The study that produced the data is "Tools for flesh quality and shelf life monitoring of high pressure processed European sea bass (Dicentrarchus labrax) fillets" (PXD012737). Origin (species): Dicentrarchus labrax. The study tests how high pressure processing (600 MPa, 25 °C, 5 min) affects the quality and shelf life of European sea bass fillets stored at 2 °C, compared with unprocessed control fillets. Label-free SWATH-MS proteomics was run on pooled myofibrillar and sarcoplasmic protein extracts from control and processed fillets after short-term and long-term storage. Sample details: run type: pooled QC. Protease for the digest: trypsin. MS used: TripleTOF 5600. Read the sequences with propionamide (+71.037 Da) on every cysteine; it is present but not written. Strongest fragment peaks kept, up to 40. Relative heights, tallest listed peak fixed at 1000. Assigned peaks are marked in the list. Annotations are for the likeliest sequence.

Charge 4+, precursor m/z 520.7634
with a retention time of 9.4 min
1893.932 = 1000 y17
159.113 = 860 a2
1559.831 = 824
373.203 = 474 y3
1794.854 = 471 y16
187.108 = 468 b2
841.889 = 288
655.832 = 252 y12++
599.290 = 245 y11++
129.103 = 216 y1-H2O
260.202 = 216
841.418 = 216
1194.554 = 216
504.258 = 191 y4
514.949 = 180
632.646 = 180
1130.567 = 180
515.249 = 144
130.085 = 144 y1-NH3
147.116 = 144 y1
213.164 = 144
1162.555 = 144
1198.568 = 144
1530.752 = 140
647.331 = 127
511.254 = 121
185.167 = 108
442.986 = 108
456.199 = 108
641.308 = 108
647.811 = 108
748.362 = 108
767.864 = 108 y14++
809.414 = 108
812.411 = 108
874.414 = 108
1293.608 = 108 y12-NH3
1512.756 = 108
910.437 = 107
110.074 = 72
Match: SVVLM[Oxidation]SHLGRPDGNPMPEK
Certainty: high
Modifications: oxidation on M5; Monoisotopic mass: 2079.0241 Da; Matched intensity: 51%; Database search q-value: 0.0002; Taxon: Dicentrarchus labrax; Observed mass: 2079.024 Da; Residues the ladder does not order: S1-V2, L4-M5, S6-H7, G9-P15, P17-E18